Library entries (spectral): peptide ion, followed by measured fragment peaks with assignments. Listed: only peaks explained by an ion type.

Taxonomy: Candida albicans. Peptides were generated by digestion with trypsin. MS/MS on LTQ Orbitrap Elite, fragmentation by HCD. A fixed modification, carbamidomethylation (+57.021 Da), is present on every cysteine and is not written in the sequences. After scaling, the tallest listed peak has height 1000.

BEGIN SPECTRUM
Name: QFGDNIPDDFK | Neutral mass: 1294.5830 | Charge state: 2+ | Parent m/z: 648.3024
Ion m/z, RA, assignment
101.0720, 158, a1
120.0817, 764, F immonium
129.1032, 373, y1-H2O
130.0872, 214, y1-NH3
147.1137, 392, y1
173.0566, 63, int GD
213.0883, 65, int PD
230.0783, 68, int DN
248.1408, 261, a2
258.1248, 84, b2-H2O
259.1090, 254, b2-NH3
287.1003, 182, int GDN
294.1828, 489, y2
328.1157, 378, int PDD
409.2107, 170, y3
430.1710, 119, b4-H2O
431.1588, 96, b4-NH3
475.1853, 124, int PDDF
524.2384, 80, y4
544.2194, 162, b5-H2O
603.2803, 91, y5-H2O
621.2915, 1000, y5
639.2949, 87, precursor-H2O(2+)
657.3013, 141, b6-H2O
658.2926, 113, b6-NH3
734.3755, 89, y6
984.4048, 104, b9-H2O
1020.4672, 125, y9
END SPECTRUM
Estimated confidence: 0.99

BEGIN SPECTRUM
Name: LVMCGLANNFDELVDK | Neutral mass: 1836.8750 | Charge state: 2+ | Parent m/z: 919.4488
Ion m/z, RA, assignment
102.0558, 223, E immonium
104.0539, 384, M immonium
120.0817, 739, F immonium
129.1032, 513, y1-H2O
130.0872, 191, y1-NH3
133.0439, 172, C(cam) immonium
147.1138, 434, y1
185.1660, 921, a2
213.1611, 1000, b2
242.1516, 428, int GLA
262.1422, 451, y2
331.1452, 294, int CGL
349.1021, 296, int MCG
361.2082, 213, y3
474.2953, 198, y4
718.3685, 174, y6
865.4366, 178, y7
979.4787, 171, y8
1093.5219, 383, y9
1164.5604, 396, y10
1334.6646, 371, y12
1625.7483, 171, y14
END SPECTRUM
Estimated confidence: 0.99

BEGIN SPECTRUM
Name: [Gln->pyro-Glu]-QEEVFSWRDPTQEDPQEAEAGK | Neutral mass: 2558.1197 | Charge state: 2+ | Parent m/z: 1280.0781
Ion m/z, RA, assignment
102.0553, 67, E immonium
120.0818, 81, F immonium
129.1030, 236, y1-H2O
130.0876, 95, y1-NH3
147.1136, 121, y1
186.1243, 70, y2-H2O
204.1357, 261, y2
226.1198, 161, int PQ
275.1730, 345, y3
355.1647, 109, int PQE
370.1266, 121, b3
386.2056, 75, y4-H2O
404.2190, 137, y4
441.2009, 169, a4
469.1962, 183, b4
475.2570, 267, y5
555.2429, 91, int PQEAE
604.2971, 79, y6
616.2639, 59, b5
829.4102, 1000, y8
944.4392, 85, y9
1160.5095, 351, b9
1271.5602, 178, precursor-NH3(2+)
1399.6321, 165, y13
1615.6970, 190, b13
1730.7362, 797, b14
END SPECTRUM
Estimated confidence: 0.99

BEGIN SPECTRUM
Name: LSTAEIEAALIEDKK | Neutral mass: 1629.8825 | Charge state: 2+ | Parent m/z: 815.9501
Ion m/z, RA, assignment
129.1032, 1000, y1-H2O
130.0872, 276, y1-NH3
147.1137, 557, y1
173.1295, 242, a2
201.1248, 371, b2
275.2092, 413, y2
284.1634, 590, b3-H2O
302.1369, 272, int TAE
314.1743, 193, int AEI
355.2005, 168, b4-H2O
389.1703, 323, int STAE
390.2381, 192, y3
502.2601, 245, b5
519.2823, 351, y4
632.3669, 283, y5
745.4592, 191, y6
759.4179, 243, y14(2+)
887.5292, 463, y8
1016.5712, 761, y9
1129.6538, 548, y10
1258.6964, 333, y11
1329.7456, 176, y12
END SPECTRUM
Estimated confidence: 0.99

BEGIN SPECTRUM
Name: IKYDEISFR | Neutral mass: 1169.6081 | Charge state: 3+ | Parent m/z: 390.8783
Ion m/z, RA, assignment
101.1083, 19, K immonium
102.0560, 36, E immonium
112.0880, 16, R-NH3 immonium
120.0816, 187, F immonium
136.0765, 1000, Y immonium
158.0933, 55, y1-NH3
175.1200, 202, y1
183.1141, 20, int IS-H2O
201.1245, 23, int IS
207.1139, 161, int SF-CO
235.1089, 82, int SF
242.1875, 20, b2
245.0773, 17, int DE
251.1039, 106, int YD-CO
279.0989, 113, int YD
305.1622, 36, y2-NH3
322.1895, 73, y2
407.1966, 24, int KYD
408.1439, 30, int YDE
409.2218, 406, y3
520.2784, 18, b4
522.3071, 50, y4
536.2380, 27, int KYDE
621.3275, 16, a5
633.3406, 33, y5-H2O
649.3189, 19, b5
651.3478, 20, y5
766.3777, 24, y6
929.4363, 21, y7
END SPECTRUM
Estimated confidence: 0.99